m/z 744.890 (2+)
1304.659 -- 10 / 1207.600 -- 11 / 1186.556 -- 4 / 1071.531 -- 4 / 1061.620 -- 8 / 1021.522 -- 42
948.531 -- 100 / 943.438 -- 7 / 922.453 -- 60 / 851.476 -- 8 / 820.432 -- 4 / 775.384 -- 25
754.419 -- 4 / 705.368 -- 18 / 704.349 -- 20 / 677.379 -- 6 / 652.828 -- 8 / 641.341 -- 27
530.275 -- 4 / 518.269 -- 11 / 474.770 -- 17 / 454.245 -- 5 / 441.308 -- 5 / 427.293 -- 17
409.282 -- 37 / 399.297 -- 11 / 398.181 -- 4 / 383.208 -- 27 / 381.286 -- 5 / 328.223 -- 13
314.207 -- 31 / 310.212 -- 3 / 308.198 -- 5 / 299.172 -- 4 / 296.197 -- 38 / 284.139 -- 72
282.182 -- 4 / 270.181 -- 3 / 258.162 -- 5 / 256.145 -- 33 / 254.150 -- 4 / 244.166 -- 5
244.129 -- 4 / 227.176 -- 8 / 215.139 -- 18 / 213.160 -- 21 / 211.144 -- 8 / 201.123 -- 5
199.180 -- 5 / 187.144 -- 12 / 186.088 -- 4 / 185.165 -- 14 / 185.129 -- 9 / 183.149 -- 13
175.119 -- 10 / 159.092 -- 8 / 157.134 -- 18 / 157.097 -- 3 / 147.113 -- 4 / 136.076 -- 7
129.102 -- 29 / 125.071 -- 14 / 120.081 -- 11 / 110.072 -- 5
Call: AIPWVFAWTQNR, probability 0.99
Mods: none
Elemental formula: C72H101N19O16
Calculated mass: 1487.7674 Da
Backbone bonds with an ion: 8 of 11
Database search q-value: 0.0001
Protein: Phosphoenolpyruvate carboxylase (ppc, Q1D3N4)
Location: 727-738
Species: Myxococcus xanthus
Order taken from the database: A1-I2, T9-N11
Interpreted peaks: imm. F at 120.081, a2 at 157.134, imm. W at 159.092, y1 at 175.119, b2 at 185.129, b3 at 282.182, int(PWV) at 383.208, y4 at 518.269, int(PWVF) at 530.275, y10^2+ at 652.828, y5 at 704.349, y6 at 775.384, y7 at 922.453, y8 at 1021.522, y9 at 1207.600, y10 at 1304.659

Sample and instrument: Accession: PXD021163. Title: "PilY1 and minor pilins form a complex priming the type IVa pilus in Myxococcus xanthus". The sample derives from Myxococcus xanthus DK 1622. Conditions of this sample: strain: DK1622 derivative. Digested with trypsin. Which instrument? Q Exactive.